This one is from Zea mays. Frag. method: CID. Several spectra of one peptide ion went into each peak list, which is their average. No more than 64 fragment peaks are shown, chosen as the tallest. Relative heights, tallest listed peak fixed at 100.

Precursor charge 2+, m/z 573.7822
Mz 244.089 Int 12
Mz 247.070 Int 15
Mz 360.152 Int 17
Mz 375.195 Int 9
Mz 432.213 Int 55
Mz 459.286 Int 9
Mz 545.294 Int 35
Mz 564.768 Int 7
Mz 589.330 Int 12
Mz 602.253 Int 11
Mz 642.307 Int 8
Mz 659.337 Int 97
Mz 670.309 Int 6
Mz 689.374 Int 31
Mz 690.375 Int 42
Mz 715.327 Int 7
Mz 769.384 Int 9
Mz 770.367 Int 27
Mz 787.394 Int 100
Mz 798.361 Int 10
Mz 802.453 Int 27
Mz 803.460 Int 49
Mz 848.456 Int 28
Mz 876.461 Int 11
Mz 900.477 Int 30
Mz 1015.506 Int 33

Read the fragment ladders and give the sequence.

The neutral mass calculated from the precursor m/z 573.7822 and charge 2+ is 1145.550 Da.

For the y series, read from the C-terminus and start from water plus a proton (19.018):
y 375.195: +356.177 = residues left unassigned
y 432.213: +57.018 = G
y 545.294: +113.081 = L/I
y 659.337: +114.043 = N
y 787.394: +128.057 = Q
y 900.477: +113.083 = L/I
y 1015.506: +115.029 = D
Interval from the last y ion to the full peptide (MH+): 131.05 = M

b series, read from the N-terminus, starting from a proton (1.007):
b2 247.070: +246.063 = a gap consistent with D + M
b3 360.152: +113.082 = L/I
b5 602.253: +242.101 = a gap consistent with N + Q
b6 715.327: +113.074 = L/I

Reading, N- to C-terminus: MDLQNLG<gap 356.177> (unresolved stretches are given as masses). L = Leu or Ile.

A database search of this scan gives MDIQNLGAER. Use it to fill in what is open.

AER weighs 356.181, for the gap of 356.177.
The whole peptide comes to 1145.550 Da, against 1145.550 measured.

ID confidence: 99%
Identified fragments: y7 787.394; y6 659.337; y4 432.213; y5 545.294; y9 1015.506; y8 900.477; y7-NH3 770.367; b3 360.152; b2 247.070; b5 602.253; y3 375.195; y7-H2O 769.384; y6-NH3 642.307; prec-H2O++ 564.768; b6 715.327